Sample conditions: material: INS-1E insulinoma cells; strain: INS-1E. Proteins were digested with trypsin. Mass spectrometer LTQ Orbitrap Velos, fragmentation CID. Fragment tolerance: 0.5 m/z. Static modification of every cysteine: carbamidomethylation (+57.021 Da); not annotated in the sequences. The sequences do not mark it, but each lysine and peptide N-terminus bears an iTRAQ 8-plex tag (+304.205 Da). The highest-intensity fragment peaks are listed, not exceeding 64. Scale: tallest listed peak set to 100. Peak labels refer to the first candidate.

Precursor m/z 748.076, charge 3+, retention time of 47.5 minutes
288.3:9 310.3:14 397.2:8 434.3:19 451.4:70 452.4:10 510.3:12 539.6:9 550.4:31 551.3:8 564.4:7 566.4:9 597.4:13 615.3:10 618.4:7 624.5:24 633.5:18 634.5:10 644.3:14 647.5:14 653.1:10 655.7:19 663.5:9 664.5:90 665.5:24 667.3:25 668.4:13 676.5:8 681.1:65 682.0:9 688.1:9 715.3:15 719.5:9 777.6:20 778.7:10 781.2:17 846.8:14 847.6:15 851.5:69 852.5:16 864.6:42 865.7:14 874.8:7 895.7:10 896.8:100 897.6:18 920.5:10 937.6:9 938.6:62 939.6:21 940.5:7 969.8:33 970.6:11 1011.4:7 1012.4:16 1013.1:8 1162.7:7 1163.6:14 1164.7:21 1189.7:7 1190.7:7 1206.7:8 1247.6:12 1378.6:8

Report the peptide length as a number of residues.
The peptide is 15 residues long.

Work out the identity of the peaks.
451.4 y1 +K
550.4 y2 +V
664.5 y3 +N
777.6 y4 +L
864.6 y5 +S
653.1 y9^2
434.3 b1 +E
851.5 b5
938.6 b6 +S
1164.7 b8 +PE
633.5 b9^2 +T
1378.6 b10 +I
896.8 b14^2
647.5 y3-NH3
1189.7 y8-H2O
920.5 b6-H2O
1247.6 b9-H2O
624.5 b9-H2O^2
681.1 b10-H2O^2
781.2 b12-H2O^2
452.4 y1 M+1
551.3 y2 M+1
665.5 y3 M+1
778.7 y4 M+1
852.5 b5 M+1
865.7 y5 M+1
939.6 b6 M+1

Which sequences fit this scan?
EGCTVSPETISLNVK
How sure: very strong, 99%

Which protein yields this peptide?
Dynamin-like GTPase OPA1, mitochondrial (Opa1, Q2TA68, Rattus norvegicus), residues 373 to 387.

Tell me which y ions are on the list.
y1, y2, y3, y4, y5 and y9.

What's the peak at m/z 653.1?
The ion observed at m/z 653.1 is y9^2. It represents the last 9 residues (PETISLNVK), charge 2+.